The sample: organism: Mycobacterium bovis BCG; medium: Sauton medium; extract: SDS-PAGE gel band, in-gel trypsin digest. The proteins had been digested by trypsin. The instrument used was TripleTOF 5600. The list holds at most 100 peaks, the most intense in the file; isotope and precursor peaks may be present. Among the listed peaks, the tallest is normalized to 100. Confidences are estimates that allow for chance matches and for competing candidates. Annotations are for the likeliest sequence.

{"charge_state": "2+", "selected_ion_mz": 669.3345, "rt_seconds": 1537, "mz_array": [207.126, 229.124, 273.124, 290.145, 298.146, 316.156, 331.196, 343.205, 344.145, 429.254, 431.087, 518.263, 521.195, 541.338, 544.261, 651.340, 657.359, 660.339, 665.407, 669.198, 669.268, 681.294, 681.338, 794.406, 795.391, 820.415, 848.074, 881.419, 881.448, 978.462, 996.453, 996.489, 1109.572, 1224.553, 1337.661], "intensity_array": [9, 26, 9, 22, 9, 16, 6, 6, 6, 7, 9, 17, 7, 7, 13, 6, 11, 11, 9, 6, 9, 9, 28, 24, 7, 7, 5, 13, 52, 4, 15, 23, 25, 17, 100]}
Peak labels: y2 (290.15) | y4 (518.26) | y6 (794.41) | y7 (881.45) | y8 (996.45) | y10 (1224.55) | b5 (544.26) | b7 (820.42) | y2-NH3 (273.12) | y8-H2O (978.46) | precursor-H2O++ (660.34) | precursor (1337.66) | int(DLD) (344.15)
Proposed peptides:
- IDLDSLYLDDR	almost certain, 99%
Explained intensity: 54% | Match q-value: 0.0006 | Residues whose order the peaks leave open: D2-L3, L6-Y7, L8-D9, D10-R11